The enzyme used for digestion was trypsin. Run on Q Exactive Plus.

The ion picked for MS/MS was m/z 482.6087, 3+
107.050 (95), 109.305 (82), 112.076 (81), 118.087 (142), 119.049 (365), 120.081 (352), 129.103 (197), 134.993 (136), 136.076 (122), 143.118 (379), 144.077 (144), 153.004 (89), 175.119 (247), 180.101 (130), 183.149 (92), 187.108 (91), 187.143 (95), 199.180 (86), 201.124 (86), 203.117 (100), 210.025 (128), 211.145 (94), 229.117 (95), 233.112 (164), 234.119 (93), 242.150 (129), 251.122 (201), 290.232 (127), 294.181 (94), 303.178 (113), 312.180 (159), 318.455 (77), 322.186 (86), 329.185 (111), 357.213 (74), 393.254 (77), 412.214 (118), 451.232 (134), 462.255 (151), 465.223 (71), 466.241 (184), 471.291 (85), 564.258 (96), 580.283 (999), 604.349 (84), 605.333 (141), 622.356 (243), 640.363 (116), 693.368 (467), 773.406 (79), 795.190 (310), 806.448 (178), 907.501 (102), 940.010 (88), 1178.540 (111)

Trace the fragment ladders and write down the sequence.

The precursor at m/z 482.6087 with charge 3+ has a neutral mass of 1444.804 Da.

For the y series, read from the C-terminus and start from water plus a proton (19.018):
y1 175.119: +156.101 = R
y2 303.178: +128.059 = Q
y3 466.241: +163.063 = Y
y4 580.283: +114.042 = N
y5 693.368: +113.085 = L/I
y6 806.448: +113.080 = L/I
y7 907.501: +101.053 = T
The whole peptide (MH+) lies 538.31 above the last y ion, matching a gap (residues unknown)

Reading from the N-terminal end, the b series starts at a proton (1.007):
b2 242.150: +241.143 = a gap consistent with L/I + Q
b3 329.185: +87.035 = S
b? 640.363: +311.178 = a gap (residues unknown)

Across the two ladders, b 329.185 to the complement of y 907.501: 210.13 = a gap consistent with L/I + P

What the steps support is {241.143}S{210.13}TLLNYQR; they leave the rest open. Any L could be I.

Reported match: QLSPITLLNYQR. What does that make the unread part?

The gap of 241.143 is QL, calculated 241.143.
The gap of 210.13 is PI, calculated 210.137.
Total: 1444.804 Da calculated, 1444.804 Da from the precursor.

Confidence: secure
Marked peaks:
mz,ion
136.076,Imm-Y
175.119,y1
242.150,b2
303.178,y2
329.185,b3
466.241,y3
580.283,y4
622.356,b6-H2O
640.363,b6
693.368,y5
806.448,y6
907.501,y7